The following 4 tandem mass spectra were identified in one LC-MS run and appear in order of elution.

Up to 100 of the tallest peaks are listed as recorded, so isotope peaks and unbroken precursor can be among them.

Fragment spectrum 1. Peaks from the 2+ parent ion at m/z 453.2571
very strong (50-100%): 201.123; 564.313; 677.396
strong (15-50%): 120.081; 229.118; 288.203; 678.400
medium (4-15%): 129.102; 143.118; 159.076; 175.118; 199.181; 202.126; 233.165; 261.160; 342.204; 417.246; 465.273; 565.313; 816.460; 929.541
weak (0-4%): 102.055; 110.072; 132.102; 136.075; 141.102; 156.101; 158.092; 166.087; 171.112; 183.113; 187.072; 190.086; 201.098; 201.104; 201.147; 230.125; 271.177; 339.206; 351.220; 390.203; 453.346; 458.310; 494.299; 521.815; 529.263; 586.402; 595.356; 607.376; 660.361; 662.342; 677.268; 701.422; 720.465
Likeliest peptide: DIIFELR, 95%
Peak identities:
y1: 175.12
y2: 288.20
y3: 417.25
y4: 564.31
y5: 677.40
y5++: 339.21
b2: 229.12
b3: 342.20
y1-NH3: 158.09
y2-NH3: 271.18
a2: 201.12
internal IF-CO: 233.17
internal IF: 261.16
internal IFE: 390.20
imm(E): 102.06
imm(F): 120.08
a2 M+1: 202.13
y4 M+1: 565.31
y5 M+1: 678.40
Another precursor seems to contribute: GLFIIDDKGILR [z=3] - b2 171.11, y4 458.31, y5 586.40, y7 816.46, y8 929.54

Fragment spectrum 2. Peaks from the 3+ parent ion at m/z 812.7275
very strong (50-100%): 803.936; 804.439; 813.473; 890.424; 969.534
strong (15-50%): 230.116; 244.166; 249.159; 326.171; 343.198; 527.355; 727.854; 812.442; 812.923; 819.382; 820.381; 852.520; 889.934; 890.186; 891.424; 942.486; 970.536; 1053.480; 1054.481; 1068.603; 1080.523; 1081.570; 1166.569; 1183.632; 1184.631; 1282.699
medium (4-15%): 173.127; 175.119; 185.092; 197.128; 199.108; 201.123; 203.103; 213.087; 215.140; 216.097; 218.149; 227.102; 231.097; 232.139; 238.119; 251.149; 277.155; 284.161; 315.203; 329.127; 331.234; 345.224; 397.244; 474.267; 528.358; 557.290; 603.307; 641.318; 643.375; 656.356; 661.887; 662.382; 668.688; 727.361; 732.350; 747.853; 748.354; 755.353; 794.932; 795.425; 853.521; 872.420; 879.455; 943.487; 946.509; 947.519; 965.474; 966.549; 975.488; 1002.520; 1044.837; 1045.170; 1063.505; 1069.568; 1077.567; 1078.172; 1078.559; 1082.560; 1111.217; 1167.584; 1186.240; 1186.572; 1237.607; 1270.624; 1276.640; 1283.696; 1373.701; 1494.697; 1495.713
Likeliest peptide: TVTLQGNLDPC[+57.0215]ALYASEEEIGR, 99%
Peak identities:
y1: 175.12
y2: 232.14
y3: 345.22
y4: 474.27
y5: 603.31
y6: 732.35
y7: 819.38
y8: 890.42
y9: 1053.48
y10: 1166.57
y11: 1237.61
y13: 1494.70
y13++: 747.85
b2: 201.12
b9: 942.49
b12: 1270.62
y8-H2O: 872.42
b3-H2O: 284.16
b4-H2O: 397.24
a2: 173.13
internal LDP: 326.17
internal PC[+57.0215]A: 329.13
internal TLQ: 343.20
y13++ M+1: 748.35
y7 M+1: 820.38
y8 M+1: 891.42
b9 M+1: 943.49
y9 M+1: 1054.48
y13 M+1: 1495.71

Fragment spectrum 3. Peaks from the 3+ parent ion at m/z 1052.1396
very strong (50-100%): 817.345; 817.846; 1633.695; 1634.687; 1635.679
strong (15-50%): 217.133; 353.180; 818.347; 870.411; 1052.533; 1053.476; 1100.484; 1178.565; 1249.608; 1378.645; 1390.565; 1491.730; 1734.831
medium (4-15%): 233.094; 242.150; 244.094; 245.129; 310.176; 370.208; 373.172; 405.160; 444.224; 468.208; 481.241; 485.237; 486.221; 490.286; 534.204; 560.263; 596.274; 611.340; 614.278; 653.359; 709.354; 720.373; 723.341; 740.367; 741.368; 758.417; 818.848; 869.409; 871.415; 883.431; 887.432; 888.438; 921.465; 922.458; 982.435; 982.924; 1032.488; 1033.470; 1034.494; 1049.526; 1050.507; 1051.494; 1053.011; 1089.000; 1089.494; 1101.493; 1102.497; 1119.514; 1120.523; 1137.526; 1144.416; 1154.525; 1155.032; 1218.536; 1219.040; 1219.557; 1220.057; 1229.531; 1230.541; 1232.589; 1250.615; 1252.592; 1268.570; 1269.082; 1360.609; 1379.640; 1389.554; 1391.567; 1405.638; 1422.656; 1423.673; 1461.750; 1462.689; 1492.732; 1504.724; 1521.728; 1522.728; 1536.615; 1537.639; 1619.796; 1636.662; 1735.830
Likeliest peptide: QQLQGGQFYSLDGVPFC[+57.0215]EGC[+57.0215]YTETLEK, 99%
Peak identities:
y4: 490.29
y6: 720.37
y7: 883.43
y9: 1100.48
y10: 1229.53
y11: 1389.55
y12: 1536.62
y13: 1633.70
y13++: 817.35
b3: 370.21
b7: 740.37
b8: 887.43
b9: 1050.51
b10: 1137.53
b13: 1422.66
b14: 1521.73
b3-NH3: 353.18
b4-NH3: 481.24
b7-NH3: 723.34
b8-H2O: 869.41
b8-NH3: 870.41
b9-H2O: 1032.49
b9-NH3: 1033.47
b10-H2O: 1119.51
b11-H2O: 1232.59
b13-NH3: 1405.64
b14-NH3: 1504.72
internal SLDG: 373.17
internal PFC[+57.0215]: 405.16
b7 M+1: 741.37
y13++ M+1: 817.85
y13++ M+2: 818.35
y13++ M+3: 818.85
b8-NH3 M+1: 871.42
b8 M+1: 888.44
y9 M+1: 1101.49
y9 M+2: 1102.50
b10-H2O M+1: 1120.52
y10 M+1: 1230.54
y11 M+1: 1390.57
y11 M+2: 1391.57
b14 M+1: 1522.73
y13 M+1: 1634.69
y13 M+2: 1635.68
Another precursor seems to contribute: ELQDQLEAEQYFSTLYK [z=2] - y2 310.18, b4 486.22, y5 611.34, b5 614.28, y7 921.47, y8 1049.53, y9 1178.57, y10 1249.61, y11 1378.65, y12 1491.73, y13 1619.80

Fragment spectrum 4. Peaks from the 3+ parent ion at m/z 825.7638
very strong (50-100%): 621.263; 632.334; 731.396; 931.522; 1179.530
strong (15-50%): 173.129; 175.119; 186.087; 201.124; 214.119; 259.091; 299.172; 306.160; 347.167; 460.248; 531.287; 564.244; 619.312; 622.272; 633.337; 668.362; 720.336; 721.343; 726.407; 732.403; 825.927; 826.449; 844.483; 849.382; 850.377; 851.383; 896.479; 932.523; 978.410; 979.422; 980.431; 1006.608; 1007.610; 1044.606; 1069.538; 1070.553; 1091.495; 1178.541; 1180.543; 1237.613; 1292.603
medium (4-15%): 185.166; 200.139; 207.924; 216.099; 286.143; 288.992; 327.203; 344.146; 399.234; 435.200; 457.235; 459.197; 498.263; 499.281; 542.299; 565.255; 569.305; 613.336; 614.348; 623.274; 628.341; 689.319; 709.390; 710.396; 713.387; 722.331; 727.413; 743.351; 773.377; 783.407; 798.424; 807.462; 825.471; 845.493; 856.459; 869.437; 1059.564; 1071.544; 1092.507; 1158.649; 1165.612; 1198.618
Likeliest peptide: NALQAAVDLYEENLSLVTALGDR, 99%
Peak identities:
y1: 175.12
y3: 347.17
y4: 460.25
y5: 531.29
y6: 632.33
y7: 731.40
y8: 844.48
y9: 931.52
y10: 1044.61
y11: 1158.65
b2: 186.09
b3: 299.17
b5: 498.26
b6: 569.31
b7: 668.36
b8: 783.41
b9: 896.48
b10: 1059.56
y7-H2O: 713.39
y6 M+1: 633.34
y7 M+1: 732.40
y8 M+1: 845.49
y9 M+1: 932.52
Another precursor seems to contribute: VNINTALVEDIISLEEVGEEMR [z=3] - b2 214.12, y2 306.16, b3 327.20, y3 435.20, y4 564.24, y5 621.26, y6 720.34, y7 849.38, y10 1178.54

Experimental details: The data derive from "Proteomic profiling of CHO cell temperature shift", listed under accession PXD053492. Taxon: Cricetulus griseus. Sample conditions: strain: CHO-K1 (monoclonal antibody producing); material: cells; medium: SFM-II; treatment: 37 °C (no shift). Cleaved with trypsin. Peptides were fragmented with HCD and the spectra were recorded on Orbitrap Eclipse.